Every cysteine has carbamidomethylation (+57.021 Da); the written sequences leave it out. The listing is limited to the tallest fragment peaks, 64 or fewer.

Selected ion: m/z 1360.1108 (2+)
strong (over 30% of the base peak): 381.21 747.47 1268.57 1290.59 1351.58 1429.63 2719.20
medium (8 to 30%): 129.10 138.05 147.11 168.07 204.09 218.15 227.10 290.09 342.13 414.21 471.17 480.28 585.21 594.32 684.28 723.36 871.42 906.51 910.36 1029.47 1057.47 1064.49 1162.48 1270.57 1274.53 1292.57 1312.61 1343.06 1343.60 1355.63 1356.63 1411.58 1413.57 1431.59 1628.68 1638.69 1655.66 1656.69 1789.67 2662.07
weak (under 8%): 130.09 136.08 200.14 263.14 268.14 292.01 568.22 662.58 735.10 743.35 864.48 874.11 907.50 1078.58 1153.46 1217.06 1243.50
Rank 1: QREPTMQWQEDPEPEDENVYAK
Posterior probability: 90%
Elemental formula: C116H171N31O43S; Theoretical neutral mass: 2718.1868 Da; Explained intensity: 55%; Cleavages seen: 11 of 21; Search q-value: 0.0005; Residues the ladder does not order: Q1-E3, P4-M6, W8-D11, P12-E13, P14-D16
Annotation: 129.10 -> y1-H2O; 130.09 -> y1-NH3; 136.08 -> imm Y; 147.11 -> y1; 200.14 -> y2-H2O; 218.15 -> y2; 268.14 -> b2-NH3; 342.13 -> internal-EDP; 381.21 -> y3; 414.21 -> b3; 471.17 -> internal-EDPE; 480.28 -> y4; 585.21 -> internal-PEDEN; 594.32 -> y5; 684.28 -> internal-PEDENV; 723.36 -> y6; 743.35 -> b6; 871.42 -> b7; 1064.49 -> y9; 1290.59 -> y11; 1351.58 -> parent-NH3²⁺; 1411.58 -> b11-H2O; 1429.63 -> b11; 1638.69 -> b13-NH3; 2719.20 -> parent

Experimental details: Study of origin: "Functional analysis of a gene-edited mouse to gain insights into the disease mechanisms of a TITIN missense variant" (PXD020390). Material from Mus musculus was analysed. Sample details: material: heart. Digestion protease: trypsin. Mass spectrometer used: Q Exactive.